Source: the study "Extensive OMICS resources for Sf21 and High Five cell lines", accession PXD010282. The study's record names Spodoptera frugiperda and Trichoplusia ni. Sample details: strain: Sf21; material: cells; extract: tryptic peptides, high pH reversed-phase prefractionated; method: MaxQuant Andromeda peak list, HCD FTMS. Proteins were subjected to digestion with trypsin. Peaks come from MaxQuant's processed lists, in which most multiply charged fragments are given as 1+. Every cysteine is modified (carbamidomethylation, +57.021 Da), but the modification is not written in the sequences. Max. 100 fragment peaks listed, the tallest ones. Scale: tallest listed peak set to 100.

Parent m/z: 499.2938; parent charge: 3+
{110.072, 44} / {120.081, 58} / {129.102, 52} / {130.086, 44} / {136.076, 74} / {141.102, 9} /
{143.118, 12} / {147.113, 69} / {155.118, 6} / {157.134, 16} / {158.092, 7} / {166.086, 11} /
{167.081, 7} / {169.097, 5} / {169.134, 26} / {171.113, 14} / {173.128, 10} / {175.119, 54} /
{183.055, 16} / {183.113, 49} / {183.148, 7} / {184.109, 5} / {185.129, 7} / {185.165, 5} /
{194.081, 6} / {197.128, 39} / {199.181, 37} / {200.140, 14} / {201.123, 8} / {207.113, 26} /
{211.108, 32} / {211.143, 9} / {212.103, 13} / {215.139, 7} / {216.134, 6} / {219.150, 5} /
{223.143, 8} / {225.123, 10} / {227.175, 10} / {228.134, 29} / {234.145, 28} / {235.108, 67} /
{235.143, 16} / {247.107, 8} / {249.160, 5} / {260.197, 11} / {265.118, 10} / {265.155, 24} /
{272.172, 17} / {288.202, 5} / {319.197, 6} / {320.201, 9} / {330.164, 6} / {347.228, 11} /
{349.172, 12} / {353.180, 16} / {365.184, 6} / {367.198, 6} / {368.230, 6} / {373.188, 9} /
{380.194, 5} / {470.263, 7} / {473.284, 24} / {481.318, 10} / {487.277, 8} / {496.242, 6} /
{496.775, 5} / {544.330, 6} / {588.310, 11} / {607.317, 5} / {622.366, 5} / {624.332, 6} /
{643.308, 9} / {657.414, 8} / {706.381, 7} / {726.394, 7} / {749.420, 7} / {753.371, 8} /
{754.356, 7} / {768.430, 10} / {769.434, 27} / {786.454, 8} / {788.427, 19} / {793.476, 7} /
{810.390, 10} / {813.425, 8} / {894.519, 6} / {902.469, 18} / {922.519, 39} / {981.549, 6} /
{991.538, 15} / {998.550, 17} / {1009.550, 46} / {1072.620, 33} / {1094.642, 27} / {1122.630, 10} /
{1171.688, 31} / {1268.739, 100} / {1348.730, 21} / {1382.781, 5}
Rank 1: LNPVVRPLMESIK [99%]
Elemental formula: C67H118N18O18S | Monoisotopic mass: 1494.8592 Da | Error: +0.2 ppm | Matched intensity: 26% | Bonds covered: 9 of 12 | Residues the ladder does not order: R6-L8, M9-E10
Marked peaks: y1 (147.11) | y2 (260.20) | y3 (347.23) | y5 (607.32) | y8 2+ (487.28) | y9 (1072.62) | y10 (1171.69) | y11 (1268.74) | y12 (1382.78) | b2 (228.13) | y1-H2O (129.10) | y1-NH3 (130.09) | b2-NH3 (211.11) | a2 (200.14) | int ESI (330.16)